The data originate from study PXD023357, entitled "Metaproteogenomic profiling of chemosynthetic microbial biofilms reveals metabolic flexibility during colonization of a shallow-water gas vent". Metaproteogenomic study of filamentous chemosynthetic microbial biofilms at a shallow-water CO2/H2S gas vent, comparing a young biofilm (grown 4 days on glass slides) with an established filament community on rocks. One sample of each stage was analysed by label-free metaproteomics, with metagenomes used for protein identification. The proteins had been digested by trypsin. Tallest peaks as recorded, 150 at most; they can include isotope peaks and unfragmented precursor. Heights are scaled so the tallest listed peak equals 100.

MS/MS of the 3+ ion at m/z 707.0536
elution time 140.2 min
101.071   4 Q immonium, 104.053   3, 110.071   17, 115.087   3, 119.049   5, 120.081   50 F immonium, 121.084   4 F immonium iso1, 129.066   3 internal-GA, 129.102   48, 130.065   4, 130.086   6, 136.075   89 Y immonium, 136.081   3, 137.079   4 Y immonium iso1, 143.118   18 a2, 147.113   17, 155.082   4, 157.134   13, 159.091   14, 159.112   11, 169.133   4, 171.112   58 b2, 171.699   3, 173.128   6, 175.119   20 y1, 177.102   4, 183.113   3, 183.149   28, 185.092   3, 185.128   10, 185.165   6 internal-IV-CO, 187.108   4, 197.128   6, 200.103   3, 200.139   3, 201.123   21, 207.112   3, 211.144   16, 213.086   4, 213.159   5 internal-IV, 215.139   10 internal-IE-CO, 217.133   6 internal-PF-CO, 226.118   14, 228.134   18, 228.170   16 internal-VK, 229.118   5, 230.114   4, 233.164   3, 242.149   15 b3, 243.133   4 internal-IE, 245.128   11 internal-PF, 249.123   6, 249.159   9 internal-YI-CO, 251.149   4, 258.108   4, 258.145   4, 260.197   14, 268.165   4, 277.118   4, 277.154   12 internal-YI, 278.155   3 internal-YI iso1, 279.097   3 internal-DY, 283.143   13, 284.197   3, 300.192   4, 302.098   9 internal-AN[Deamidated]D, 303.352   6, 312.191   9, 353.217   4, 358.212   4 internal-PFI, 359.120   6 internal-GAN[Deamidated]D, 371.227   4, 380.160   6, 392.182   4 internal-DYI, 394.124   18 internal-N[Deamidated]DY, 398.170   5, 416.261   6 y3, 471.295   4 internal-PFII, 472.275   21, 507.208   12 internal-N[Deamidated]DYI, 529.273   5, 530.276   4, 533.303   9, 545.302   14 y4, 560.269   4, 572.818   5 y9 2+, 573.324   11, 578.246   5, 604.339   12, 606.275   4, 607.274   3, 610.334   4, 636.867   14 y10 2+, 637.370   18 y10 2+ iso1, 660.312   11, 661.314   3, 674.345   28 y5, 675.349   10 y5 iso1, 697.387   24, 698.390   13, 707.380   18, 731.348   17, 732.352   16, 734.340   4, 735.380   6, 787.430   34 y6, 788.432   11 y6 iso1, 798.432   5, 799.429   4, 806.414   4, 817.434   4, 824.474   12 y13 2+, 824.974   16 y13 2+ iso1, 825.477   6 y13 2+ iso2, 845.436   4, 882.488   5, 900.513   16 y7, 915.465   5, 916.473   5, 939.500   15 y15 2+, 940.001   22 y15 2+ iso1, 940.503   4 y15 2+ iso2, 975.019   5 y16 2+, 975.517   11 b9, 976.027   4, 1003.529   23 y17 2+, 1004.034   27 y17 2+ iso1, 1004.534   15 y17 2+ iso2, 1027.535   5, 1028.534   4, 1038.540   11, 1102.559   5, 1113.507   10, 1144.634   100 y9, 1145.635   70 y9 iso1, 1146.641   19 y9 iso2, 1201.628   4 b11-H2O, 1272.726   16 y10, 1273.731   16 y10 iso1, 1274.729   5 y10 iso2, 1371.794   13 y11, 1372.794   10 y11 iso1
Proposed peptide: LGAN[Deamidated]DYIVKPFIIEELQR (strong)
Modifications: deamidation on N4 | Theoretical neutral mass: 2118.1361 Da | Mass error: +1.4 ppm | Backbone bonds with an ion: 13 of 17 | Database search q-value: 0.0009 | Observed mass: 2118.139 Da